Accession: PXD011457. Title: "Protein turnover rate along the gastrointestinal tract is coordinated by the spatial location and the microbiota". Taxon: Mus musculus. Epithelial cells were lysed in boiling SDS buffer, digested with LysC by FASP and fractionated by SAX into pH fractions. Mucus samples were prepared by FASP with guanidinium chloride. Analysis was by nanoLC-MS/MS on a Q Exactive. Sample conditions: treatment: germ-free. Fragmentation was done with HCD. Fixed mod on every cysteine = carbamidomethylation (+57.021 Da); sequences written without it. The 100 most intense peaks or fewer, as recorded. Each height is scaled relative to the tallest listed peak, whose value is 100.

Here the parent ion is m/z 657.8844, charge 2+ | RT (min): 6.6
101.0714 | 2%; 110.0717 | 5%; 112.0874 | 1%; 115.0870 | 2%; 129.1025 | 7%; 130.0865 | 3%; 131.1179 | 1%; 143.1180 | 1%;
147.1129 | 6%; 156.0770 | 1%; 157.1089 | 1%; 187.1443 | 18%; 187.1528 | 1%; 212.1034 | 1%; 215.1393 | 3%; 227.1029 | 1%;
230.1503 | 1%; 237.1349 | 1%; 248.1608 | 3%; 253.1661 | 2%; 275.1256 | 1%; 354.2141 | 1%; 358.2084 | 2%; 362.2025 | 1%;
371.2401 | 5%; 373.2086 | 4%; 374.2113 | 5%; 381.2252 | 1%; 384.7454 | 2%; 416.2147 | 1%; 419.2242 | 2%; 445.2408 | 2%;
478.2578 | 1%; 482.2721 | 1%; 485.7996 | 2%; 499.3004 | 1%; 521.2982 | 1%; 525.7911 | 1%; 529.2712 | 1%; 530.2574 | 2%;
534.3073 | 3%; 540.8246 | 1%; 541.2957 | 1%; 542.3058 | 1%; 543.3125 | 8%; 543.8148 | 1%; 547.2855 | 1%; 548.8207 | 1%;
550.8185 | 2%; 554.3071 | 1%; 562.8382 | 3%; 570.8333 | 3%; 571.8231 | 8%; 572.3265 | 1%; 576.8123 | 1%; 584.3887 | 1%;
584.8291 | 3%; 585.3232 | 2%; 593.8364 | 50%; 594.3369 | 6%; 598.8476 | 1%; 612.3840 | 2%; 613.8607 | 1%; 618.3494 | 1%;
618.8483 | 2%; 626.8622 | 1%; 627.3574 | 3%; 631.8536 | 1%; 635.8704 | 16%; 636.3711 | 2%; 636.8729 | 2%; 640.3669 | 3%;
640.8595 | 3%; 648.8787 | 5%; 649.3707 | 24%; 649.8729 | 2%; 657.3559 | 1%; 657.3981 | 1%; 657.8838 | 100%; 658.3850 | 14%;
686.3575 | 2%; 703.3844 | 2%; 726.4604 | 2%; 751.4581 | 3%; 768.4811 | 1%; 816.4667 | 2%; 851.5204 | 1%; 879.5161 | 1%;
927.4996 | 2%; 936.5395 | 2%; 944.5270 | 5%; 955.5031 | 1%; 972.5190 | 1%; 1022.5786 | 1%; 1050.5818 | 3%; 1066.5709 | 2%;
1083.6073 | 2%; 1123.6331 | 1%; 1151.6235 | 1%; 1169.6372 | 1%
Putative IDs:
1. TLRQIRQGNTK (prob. 0.99)
Calculated mass: 1313.7528 Da
Precursor error: +1.1 ppm
Bond coverage: 9 of 10
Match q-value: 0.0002
Observed mass: 1313.754 Da
Fragment ions:
y1 +K	147.1129
y2 +T	248.1608
y3 +N	362.2025
y4 +G	419.2242
y5 +Q	547.2855
y6 +R	703.3844
y7 +I	816.4667
y8 +Q	944.5270
y9^2 +R	550.8185
b2 +TL	215.1393
b3 +R	371.2401
b4 +Q	499.3004
b5 +I	612.3840
b6 +R	768.4811
b6^2	384.7454
b9^2 +QGN	534.3073
b10^2 +T	584.8291
y1-H2O	129.1025
y1-NH3	130.0865
y2-H2O	230.1503
y5-H2O	529.2712
y5-NH3	530.2574
y6-NH3	686.3575
y8-NH3	927.4996
y9-NH3	1083.6073
y9-NH3^2	542.3058
y10-NH3^2	598.8476
b3-NH3	354.2141
b4-NH3	482.2721
b6-NH3	751.4581
b7-NH3	879.5161
b8-NH3	936.5395
b9-NH3	1050.5818
b9-NH3^2	525.7911
b10-NH3	1151.6235
a2	187.1443
a5	584.3887
parent-H2O^2	648.8787
parent-NH3^2	649.3707
parent^2	657.8838
immonium Q	101.0714
immonium R-NH3	112.0874
parent-NH3^2 isotope	649.8729
parent^2 isotope	658.3850